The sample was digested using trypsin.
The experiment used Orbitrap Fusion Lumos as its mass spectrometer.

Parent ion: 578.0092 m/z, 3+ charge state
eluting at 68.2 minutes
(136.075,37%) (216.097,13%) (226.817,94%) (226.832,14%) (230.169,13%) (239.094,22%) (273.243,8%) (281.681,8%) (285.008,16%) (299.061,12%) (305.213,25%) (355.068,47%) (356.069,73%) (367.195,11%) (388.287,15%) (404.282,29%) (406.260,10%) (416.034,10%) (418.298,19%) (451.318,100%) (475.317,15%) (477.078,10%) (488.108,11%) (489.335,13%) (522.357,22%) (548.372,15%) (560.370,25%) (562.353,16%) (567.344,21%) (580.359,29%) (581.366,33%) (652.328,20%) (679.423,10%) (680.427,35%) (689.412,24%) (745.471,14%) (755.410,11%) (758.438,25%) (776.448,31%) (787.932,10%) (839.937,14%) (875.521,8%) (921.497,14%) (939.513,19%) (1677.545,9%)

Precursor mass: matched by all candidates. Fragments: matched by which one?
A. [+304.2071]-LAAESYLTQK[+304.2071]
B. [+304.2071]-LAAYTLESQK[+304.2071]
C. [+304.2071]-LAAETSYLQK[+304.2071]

The answer is A, [+304.2071]-LAAESYLTQK[+304.2071]. Per candidate, the matched b and y ions number 8 for A, 4 for B and 5 for C.

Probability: 0.99
Peak identities:
451.318 y1
136.075 imm(Y)
680.427 y3
776.448 b5
758.438 b5-H2O
560.370 b3
305.213 intact tag
689.412 b4
418.298 b1
939.513 b6
562.353 y2-NH3
921.497 b6-H2O
489.335 b2
281.681 y2-NH3²⁺